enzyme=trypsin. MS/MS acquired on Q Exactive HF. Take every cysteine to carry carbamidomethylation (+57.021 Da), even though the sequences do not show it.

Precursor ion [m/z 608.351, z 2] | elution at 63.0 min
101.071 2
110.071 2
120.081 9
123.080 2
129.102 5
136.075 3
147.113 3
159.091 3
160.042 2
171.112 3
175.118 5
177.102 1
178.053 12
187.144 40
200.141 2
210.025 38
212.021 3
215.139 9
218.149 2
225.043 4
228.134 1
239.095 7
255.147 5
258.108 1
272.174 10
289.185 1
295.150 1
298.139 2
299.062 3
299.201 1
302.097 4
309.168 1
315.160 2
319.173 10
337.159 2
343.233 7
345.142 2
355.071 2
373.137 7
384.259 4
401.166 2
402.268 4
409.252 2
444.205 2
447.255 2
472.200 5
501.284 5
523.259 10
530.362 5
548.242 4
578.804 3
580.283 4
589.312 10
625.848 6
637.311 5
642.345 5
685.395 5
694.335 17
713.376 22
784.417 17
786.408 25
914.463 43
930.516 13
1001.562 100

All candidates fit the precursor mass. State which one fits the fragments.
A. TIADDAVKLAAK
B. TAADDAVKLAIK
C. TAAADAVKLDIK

TIADDAVKLAAK, listed as A. Ion matches (b and y): 9 for A, 1 for B and 2 for C.

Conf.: 99%
Peak labels: 1001.562 (y10) | 187.144 (a2) | 930.516 (y9) | 215.139 (b2) | 373.137 (internal ADDA) | 129.102 (y1-H2O) | 530.362 (y5) | 501.284 (y10^2) | 384.259 (y4-H2O) | 402.268 (y4) | 302.097 (internal ADD) | 147.113 (y1) | 401.166 (internal DDAV) | 218.149 (y2) | 289.185 (y3)